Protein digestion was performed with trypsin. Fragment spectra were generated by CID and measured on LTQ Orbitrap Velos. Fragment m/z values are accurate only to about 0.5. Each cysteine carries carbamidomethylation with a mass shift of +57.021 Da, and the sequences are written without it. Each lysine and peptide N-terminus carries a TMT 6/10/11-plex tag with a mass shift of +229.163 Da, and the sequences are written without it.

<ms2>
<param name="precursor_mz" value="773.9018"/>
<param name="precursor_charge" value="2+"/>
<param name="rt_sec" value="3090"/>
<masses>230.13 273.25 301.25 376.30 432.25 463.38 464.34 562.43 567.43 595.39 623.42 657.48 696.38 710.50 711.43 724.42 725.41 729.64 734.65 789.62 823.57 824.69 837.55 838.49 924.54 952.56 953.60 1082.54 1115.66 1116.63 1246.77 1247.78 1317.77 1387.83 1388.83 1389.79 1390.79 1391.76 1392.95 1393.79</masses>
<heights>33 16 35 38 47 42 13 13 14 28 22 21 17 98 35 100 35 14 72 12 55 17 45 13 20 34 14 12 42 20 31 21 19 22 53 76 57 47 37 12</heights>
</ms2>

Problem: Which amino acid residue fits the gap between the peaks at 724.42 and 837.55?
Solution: Peak-to-peak difference 113.13; matches leucine or isoleucine (L/I), residue mass 113.08.

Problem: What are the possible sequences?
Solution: AMYEISCSK
Match confidence: confident

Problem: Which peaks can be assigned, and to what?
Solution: 376.30 y1 | 463.38 y2 | 623.42 y3 | 710.50 y4 | 823.57 y5 | 952.56 y6 | 1115.66 y7 | 1246.77 y8 | 301.25 b1 | 432.25 b2 | 595.39 b3 | 724.42 b4 | 837.55 b5 | 924.54 b6 | 273.25 a1 | 567.43 a3 | 696.38 a4 | 464.34 y2+i | 711.43 y4+i | 725.41 b4+i | 824.69 y5+i | 838.49 b5+i | 953.60 y6+i | 1116.63 y7+i | 1247.78 y8+i